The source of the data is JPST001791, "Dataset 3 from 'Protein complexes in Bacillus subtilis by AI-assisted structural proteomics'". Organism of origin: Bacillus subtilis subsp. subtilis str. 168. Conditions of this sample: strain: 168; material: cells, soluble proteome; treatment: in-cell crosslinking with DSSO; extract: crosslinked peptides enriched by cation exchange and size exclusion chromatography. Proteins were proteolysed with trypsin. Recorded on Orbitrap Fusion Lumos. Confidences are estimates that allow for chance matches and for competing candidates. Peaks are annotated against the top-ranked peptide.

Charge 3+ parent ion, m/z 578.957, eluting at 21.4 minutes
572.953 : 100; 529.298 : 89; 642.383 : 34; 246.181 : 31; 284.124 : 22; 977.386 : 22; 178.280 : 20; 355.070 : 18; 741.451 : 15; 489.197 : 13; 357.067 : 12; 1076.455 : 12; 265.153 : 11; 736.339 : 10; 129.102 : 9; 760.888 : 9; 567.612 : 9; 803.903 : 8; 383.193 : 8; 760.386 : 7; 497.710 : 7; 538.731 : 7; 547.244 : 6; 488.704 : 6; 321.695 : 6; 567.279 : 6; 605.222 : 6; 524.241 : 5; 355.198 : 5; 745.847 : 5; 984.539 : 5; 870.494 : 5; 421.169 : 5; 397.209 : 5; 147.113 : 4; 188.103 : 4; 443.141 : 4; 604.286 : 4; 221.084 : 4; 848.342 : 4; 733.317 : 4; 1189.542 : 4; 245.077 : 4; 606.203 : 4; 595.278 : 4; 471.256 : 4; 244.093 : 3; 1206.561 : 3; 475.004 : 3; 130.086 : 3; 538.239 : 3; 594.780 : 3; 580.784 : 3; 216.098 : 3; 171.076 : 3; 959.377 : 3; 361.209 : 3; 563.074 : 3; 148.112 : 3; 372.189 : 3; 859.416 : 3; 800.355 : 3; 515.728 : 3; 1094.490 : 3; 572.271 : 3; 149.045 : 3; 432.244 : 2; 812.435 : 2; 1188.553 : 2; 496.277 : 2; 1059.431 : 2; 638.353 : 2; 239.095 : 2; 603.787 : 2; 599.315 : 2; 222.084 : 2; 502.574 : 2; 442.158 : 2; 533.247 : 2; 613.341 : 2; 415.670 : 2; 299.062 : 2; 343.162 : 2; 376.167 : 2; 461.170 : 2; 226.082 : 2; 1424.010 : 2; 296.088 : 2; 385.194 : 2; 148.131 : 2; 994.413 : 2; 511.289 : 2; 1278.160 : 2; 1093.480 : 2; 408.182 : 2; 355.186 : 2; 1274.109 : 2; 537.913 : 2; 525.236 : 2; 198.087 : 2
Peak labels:
ion	m/z
y1-H2O	129.102
y1-NH3	130.086
y1	147.113
a2	188.103
b2-H2O	198.087
b2	216.098
NE-H2O internal	226.082
NE internal	244.093
DE internal	245.077
y2	246.181
y5²⁺	265.153
PAD internal	284.124
y6²⁺	321.695
NEV internal	343.162
y3	361.209
KNE internal	372.189
b6²⁺	376.167
PADV internal	383.193
LPAD internal	397.209
y4	432.244
b4-H2O	442.158
b4-NH3	443.141
KNEV internal	471.256
b8-H2O²⁺	488.704
b8-NH3²⁺	489.197
b8²⁺	497.710
y5-H2O	511.289
y5	529.298
b9-H2O²⁺	538.239
b9-NH3²⁺	538.731
b9²⁺	547.244
prec-H2O³⁺	572.953
b10-H2O²⁺	594.780
b10-NH3²⁺	595.278
b10²⁺	603.787
b5-H2O	605.222
b5-NH3	606.203
y11²⁺	638.353
y6	642.383
b6-H2O	733.317
b13-H2O²⁺	736.339
y7	741.451
y13²⁺	760.386
y13²⁺+i	760.888
y14²⁺	803.903
b7-NH3	848.342
y8	870.494
b8-NH3	977.386
y9	984.539
b8	994.413
b9-NH3	1076.455
b9	1093.480
b10-H2O	1188.553
b10-NH3	1189.542
b10	1206.561
Peptide call: QSDEYKNEVLPADVK (confident, 99%)
Modified residues: none; Theoretical neutral mass: 1733.8472 Da; Source protein: Transketolase (tkt, P45694); Residues: 594-608; Observed mass: 1733.849 Da; Residues the ladder does not order: D3-E4, Y5-K6